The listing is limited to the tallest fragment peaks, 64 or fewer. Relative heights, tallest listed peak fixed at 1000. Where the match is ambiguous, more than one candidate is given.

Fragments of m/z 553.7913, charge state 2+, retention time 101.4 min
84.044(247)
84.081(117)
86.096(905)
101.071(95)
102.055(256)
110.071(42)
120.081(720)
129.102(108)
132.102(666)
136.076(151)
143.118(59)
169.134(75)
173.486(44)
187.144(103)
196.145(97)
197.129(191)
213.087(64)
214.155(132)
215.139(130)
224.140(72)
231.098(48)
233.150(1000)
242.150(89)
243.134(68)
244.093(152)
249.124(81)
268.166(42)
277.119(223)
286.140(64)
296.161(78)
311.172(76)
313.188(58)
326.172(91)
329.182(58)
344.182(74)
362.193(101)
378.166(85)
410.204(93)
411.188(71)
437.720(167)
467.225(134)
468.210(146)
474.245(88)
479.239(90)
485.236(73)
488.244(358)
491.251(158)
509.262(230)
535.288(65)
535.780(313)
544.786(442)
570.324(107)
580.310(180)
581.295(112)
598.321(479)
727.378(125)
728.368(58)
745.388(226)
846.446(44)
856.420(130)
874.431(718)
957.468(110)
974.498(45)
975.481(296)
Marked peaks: imm E-H2O (84.04); imm L/I (86.10); a1 (101.07); imm E (102.06); imm F (120.08); y1 (132.10); internal ET-H2O (213.09); a2 (214.16); y2-H2O (215.14); b2-H2O (224.14); internal ET (231.10); y2 (233.15); b2 (242.15); internal ADG (244.09); internal FE-CO (249.12); internal FE (277.12); internal DGI (286.14); b3-NH3 (296.16); b3 (313.19); y3-H2O (344.18); y3 (362.19); internal FET (378.17); b4-H2O (410.20); b4-NH3 (411.19); b5-H2O (467.23); b5-NH3 (468.21); b5 (485.24); y4-H2O (491.25); y4 (509.26); precursor-H2O++ (544.79); a6 (570.32); b6-H2O (580.31); b6-NH3 (581.30); b6 (598.32); b7-H2O (727.38); b7-NH3 (728.37); b7 (745.39); b8-H2O (856.42); b8 (874.43); b9-H2O (957.47); b9 (975.48)
Suggested sequence: QLADGIFETL
Confidence: confident, 99%
Modified residues: none; Molecular formula: C50H79N11O17; Precursor error: +2.3 ppm; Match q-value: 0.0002; Protein's organism: Homo sapiens; Measured neutral mass: 1105.568 Da; Residues the ladder does not order: Q1-L2, D4-G5

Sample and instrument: The biological source of the sample is Homo sapiens. The sample: run type: fraction series; strain: SK-N-MC expressing HLA-A*02:01; material: cells; health: Ewing sarcoma; treatment: interferon gamma; dose: 100 IU/mL; time: 24 h; extract: HLA class I peptides (bb7.2 immunoprecipitation); fraction: 3. Note that the peptides were measured with no protease digestion. The spectra come from Orbitrap Fusion, and fragmentation was by HCD.